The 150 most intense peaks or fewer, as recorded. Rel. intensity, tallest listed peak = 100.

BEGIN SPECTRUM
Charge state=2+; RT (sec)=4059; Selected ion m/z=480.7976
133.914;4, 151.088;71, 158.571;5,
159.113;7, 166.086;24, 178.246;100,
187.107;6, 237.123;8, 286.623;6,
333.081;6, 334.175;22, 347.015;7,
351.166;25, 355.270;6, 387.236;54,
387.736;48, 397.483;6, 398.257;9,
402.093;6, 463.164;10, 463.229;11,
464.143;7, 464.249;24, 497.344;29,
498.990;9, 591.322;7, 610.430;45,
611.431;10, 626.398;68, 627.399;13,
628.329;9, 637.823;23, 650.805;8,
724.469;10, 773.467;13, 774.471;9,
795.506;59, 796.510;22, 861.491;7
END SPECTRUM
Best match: KLLAAINAF
Confidence: 0.99
Lower-ranked matches: none
Mods: none; Chemical formula: C46H77N11O11; Precursor mass error: +0.3 ppm; Bond coverage: 5 of 8; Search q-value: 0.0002; Source protein: Intermediate conductance calcium-activated potassium channel protein 4 (KCNN4, O15554); Order taken from the database: K1-L3
Labelled peaks: y1 (166.086), y2 (237.123), y3 (351.166), y4 (464.249), b3 (355.270), b5 (497.344), b6 (610.430), b7 (724.469), b8 (795.506), b8 2+ (398.257), b6 M+1 (611.431), b8 M+1 (796.510)

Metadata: Sample origin: Homo sapiens. Conditions of this sample: material: CD34-enriched hematopoietic progenitor cells from mobilized blood; clinical group: benign (no hematological malignancy); extract: HLA class I peptides (W6/32 immunoaffinity); method: nano-LC-MS/MS, Orbitrap Fusion Lumos, CID, positive. There was no protease digestion in this experiment. Fragmented by CID.